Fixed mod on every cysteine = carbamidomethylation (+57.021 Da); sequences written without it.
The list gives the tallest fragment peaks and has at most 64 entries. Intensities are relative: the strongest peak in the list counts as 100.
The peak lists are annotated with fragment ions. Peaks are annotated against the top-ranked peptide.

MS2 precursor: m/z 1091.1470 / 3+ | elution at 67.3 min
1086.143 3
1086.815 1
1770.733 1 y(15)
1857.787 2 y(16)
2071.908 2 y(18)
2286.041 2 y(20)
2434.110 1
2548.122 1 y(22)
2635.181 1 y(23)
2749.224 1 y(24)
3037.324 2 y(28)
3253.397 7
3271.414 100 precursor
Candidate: FSGSGSNSDFTLTISGVQTEDAGHYYCQSR (high, 90%)
Calculated mass: 3270.4160 Da | Precursor error: +1.0 ppm | Matched intensity: 90% | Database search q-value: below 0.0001

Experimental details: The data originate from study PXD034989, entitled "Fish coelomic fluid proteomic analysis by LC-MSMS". The digestion used trypsin. Which instrument? timsTOF Pro.